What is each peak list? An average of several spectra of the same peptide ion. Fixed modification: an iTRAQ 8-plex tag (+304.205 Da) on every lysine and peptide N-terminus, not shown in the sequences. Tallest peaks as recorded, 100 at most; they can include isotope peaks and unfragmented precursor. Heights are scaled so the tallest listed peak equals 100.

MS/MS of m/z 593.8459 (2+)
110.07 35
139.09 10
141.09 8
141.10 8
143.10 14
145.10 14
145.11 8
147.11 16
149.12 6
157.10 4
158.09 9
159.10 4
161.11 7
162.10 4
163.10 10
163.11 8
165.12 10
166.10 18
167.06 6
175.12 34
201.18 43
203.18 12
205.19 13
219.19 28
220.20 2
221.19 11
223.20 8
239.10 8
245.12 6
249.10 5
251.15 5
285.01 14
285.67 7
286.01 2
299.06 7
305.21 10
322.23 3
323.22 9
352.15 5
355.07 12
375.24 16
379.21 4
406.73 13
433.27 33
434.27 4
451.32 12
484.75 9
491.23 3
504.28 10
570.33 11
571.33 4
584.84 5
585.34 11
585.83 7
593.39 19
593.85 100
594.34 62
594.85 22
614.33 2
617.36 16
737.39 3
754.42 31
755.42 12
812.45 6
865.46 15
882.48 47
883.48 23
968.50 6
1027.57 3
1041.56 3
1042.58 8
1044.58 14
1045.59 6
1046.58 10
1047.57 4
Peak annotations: 175.12 [y1] | 375.24 [y3] | 504.28 [y4] | 617.36 [y5] | 754.42 [y6] | 433.27 [b1] | 570.33 [b2] | 812.45 [b4] | 406.73 [b4(2+)] | 158.09 [y1-17] | 245.12 [y2-17] | 737.39 [y6-17] | 584.84 [prec-18(2+)] | 585.34 [prec-17(2+)] | 593.85 [prec(2+)] | 110.07 [immonium H] | 305.21 [tag ion] | 434.27 [b1+i] | 571.33 [b2+i] | 585.83 [prec-17(2+)+i] | 594.34 [prec(2+)+i] | 594.85 [prec(2+)+2i] | 755.42 [y6+i]
Match: QHLELSR
How sure: high, 99%
Competing matches: n/a
Mods: only the fixed ones
Formula: C44[13C]7H87N16[15N]O15
Share of listed intensity explained: 46%
Backbone bonds with an ion: 5 of 6
Organism: Escherichia coli
Order taken from the database: L5-S6

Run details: Biological source: Escherichia coli. Fragmented by HCD.